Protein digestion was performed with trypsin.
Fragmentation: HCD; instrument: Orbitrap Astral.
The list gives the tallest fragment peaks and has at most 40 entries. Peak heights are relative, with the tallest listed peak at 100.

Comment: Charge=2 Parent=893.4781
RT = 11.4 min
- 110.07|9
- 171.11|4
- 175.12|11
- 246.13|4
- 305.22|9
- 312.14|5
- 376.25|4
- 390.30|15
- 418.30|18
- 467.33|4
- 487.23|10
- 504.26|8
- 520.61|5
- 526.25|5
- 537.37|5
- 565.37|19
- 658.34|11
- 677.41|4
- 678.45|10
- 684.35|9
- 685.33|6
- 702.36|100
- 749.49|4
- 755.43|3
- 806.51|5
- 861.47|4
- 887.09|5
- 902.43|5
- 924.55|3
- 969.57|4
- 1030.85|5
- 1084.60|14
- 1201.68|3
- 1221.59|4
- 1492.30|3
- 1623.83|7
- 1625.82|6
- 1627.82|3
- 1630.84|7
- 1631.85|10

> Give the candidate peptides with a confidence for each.
[TMTpro]-LFLAGYDPTPTMR
Confidence: firm
Alternative assignments: -

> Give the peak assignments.
175.12  y_1
504.26  y_4
702.36  y_6
1221.59  y_11
418.30  b_1
565.37  b_2
678.45  b_3
749.49  b_4
806.51  b_5
969.57  b_6
1084.60  b_7
487.23  y_4-17
684.35  y_6-18
685.33  y_6-17
390.30  a_1
537.37  a_2
305.22  intact tag

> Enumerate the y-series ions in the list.
y1, y4, y6 and y11.